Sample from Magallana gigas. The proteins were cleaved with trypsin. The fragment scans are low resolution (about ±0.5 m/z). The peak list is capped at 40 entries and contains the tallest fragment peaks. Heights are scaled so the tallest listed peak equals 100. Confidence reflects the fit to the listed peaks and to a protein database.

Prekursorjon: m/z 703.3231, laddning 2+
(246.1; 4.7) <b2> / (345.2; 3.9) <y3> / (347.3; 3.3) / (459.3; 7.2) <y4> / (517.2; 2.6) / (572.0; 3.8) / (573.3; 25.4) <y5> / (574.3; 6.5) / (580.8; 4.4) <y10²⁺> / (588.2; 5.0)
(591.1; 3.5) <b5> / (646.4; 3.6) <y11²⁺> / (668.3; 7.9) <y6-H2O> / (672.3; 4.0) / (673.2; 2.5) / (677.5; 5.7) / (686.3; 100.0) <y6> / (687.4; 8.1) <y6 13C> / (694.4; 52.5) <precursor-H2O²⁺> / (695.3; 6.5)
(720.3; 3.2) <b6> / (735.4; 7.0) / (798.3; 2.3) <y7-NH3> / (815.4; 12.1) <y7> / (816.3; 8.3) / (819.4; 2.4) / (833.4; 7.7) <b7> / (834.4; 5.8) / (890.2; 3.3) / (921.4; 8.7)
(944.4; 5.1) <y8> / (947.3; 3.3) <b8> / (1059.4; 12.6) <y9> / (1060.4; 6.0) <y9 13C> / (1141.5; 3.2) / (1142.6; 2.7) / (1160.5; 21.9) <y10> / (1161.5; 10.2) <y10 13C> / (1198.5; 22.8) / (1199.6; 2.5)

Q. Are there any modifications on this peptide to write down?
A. No.

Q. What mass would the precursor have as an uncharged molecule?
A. 1404.632 Da, found by subtracting 1.00728 from the m/z and multiplying the difference by 2.

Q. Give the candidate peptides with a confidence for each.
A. NMTDEEINNGLR
P(correct): 0.99

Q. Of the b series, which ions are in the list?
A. b2, b5, b6, b7 and b8.

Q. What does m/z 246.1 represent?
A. That peak, m/z 246.1, is b2: the first 2 residues (NM), charge 1+.

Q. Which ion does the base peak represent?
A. For m/z 686.3, the assignment is y6: the last 6 residues (INNGLR), charge 1+.

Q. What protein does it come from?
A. non-specific serine/threonine protein kinase (A0A8W8LQI9), residues 255 to 266; it is shared, with other genes numbering 1.